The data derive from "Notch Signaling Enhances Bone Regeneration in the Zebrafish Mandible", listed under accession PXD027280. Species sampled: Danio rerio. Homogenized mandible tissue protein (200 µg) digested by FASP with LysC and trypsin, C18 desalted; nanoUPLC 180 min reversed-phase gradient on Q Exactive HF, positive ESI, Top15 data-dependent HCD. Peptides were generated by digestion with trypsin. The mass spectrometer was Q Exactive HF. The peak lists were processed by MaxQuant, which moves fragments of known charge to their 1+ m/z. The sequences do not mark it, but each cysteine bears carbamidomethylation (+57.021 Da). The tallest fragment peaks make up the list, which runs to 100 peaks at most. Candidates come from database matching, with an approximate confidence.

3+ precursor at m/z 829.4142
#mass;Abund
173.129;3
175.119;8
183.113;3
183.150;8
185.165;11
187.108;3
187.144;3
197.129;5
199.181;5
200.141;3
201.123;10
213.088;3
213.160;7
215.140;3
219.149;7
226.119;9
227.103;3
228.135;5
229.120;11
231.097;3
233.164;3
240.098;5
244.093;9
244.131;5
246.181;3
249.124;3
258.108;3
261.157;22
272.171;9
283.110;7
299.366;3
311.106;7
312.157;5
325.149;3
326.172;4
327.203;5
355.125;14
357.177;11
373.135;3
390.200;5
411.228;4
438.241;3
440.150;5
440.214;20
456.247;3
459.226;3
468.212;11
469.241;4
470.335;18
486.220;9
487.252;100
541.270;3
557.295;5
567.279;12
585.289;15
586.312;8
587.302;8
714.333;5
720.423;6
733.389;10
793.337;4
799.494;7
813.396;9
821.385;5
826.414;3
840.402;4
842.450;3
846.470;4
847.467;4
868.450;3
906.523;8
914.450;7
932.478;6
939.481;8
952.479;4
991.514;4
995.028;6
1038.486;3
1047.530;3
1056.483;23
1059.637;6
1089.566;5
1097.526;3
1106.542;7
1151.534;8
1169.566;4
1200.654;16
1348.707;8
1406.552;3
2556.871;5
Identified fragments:
ion	m/z
b2-H2O	240.098
y4²⁺	244.131
b2	258.108
y2	261.157
int VPE	326.172
b3-H2O	355.125
int QDI	357.177
b3	373.135
y3	390.200
int VPEN	440.214
int QDIV	456.247
b4-H2O	468.212
y4-H2O	469.241
b4	486.220
y4	487.252
a5	557.295
b5-H2O	567.279
b5	585.289
y5	586.312
y6	733.389
b8	840.402
y7	846.470
b9	939.481
y9	1089.566
y20-NH3²⁺	1106.542
b11	1169.566
Putative peptide: EQDIVPTGVTEEVNELFVPENK
How sure: very high, 99%
Molecular formula: C109H172N26O40
Intensity explained: 45%
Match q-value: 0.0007
Precursor neutral mass: 2485.221 Da